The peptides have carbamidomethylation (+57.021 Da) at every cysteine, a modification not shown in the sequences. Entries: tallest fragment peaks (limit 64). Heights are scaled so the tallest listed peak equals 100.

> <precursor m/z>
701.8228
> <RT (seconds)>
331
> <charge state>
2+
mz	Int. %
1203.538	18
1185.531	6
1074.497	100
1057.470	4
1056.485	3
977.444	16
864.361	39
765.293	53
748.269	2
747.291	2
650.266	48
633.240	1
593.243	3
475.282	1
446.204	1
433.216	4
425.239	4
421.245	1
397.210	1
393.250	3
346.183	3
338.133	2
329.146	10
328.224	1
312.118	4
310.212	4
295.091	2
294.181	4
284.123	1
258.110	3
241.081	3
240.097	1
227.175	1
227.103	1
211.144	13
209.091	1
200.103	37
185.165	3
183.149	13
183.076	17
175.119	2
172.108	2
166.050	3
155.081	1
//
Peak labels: [(172.11, "a2"), (175.12, "y1"), (183.08, "b2-NH3"), (183.15, "int PL-CO"), (200.10, "b2"), (209.09, "int EP-H2O"), (211.14, "int PL"), (227.10, "int EP"), (240.10, "int QE-H2O"), (258.11, "int QE"), (310.21, "int PLV"), (312.12, "b3-NH3"), (329.15, "b3"), (346.18, "y4"), (425.24, "int PLVD"), (433.22, "y5"), (593.24, "y6"), (633.24, "y7-NH3"), (650.27, "y7"), (748.27, "y8-NH3"), (765.29, "y8"), (864.36, "y9"), (977.44, "y10"), (1056.49, "y11-H2O"), (1074.50, "y11"), (1185.53, "y12-H2O"), (1203.54, "y12")]
Likeliest peptide: AQEPLVDGCSGGGR [almost certain]
Theoretical neutral mass: 1401.6307 Da
Explained intensity: 92%
Neutral mass: 1401.631 Da

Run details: Protein digestion was performed with trypsin. Note that the instrument was Orbitrap Fusion Lumos.